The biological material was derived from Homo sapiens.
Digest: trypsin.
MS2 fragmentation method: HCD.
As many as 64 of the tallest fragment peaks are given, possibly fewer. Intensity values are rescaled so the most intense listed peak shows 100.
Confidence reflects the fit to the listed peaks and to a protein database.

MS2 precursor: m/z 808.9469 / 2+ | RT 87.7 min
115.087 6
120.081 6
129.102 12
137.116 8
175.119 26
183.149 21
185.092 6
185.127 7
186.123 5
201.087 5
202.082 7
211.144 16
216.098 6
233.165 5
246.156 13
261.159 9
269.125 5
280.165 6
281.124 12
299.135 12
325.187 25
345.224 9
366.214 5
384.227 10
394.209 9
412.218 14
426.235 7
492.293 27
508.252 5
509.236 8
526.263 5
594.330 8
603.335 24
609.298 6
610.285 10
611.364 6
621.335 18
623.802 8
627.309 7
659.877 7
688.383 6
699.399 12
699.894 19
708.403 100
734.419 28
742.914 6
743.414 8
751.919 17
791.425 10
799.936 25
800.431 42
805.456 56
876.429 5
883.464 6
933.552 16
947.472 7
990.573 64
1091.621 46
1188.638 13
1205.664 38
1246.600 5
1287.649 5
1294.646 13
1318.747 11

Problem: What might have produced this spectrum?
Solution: GGSPLNTGKALEFVAR
Match confidence: 0.99

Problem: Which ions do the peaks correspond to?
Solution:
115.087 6 n/a
120.081 6 immonium F
129.102 12 n/a
137.116 8 n/a
175.119 26 y1
183.149 21 int. PL-CO
185.092 6 int. SP
185.127 7 int. AL
186.123 5 int. GK
201.087 5 n/a
202.082 7 b3
211.144 16 int. PL
216.098 6 int. NT
233.165 5 n/a
246.156 13 y2
261.159 9 n/a
269.125 5 n/a
280.165 6 n/a
281.124 12 b4-H2O
299.135 12 b4
325.187 25 int. PLN
345.224 9 y3
366.214 5 n/a
384.227 10 a5
394.209 9 b5-H2O
412.218 14 b5
426.235 7 int. PLNT
492.293 27 y4
508.252 5 b6-H2O
509.236 8 b6-NH3
526.263 5 b6
594.330 8 y11-H2O²⁺
603.335 24 y11²⁺
609.298 6 b7-H2O
610.285 10 b7-NH3
611.364 6 n/a
621.335 18 y5
623.802 8 n/a
627.309 7 b7
659.877 7 y12²⁺
688.383 6 n/a
699.399 12 y13-H2O²⁺
699.894 19 y13-NH3²⁺
708.403 100 y13²⁺
734.419 28 y6
742.914 6 y14-H2O²⁺
743.414 8 y14-H2O²⁺+i
751.919 17 y14²⁺
791.425 10 n/a
799.936 25 prec-H2O²⁺
800.431 42 prec-NH3²⁺
805.456 56 y7
876.429 5 n/a
883.464 6 b10
933.552 16 y8
947.472 7 n/a
990.573 64 y9
1091.621 46 y10
1188.638 13 y11-NH3
1205.664 38 y11
1246.600 5 n/a
1287.649 5 n/a
1294.646 13 n/a
1318.747 11 y12

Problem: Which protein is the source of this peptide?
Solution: Collagen alpha-3(VI) chain (COL6A3, P12111), residues 1510 to 1525.

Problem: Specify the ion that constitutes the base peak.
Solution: The annotation at m/z 708.403 is y13²⁺, which stands for the last 13 residues (PLNTGKALEFVAR), charge 2+.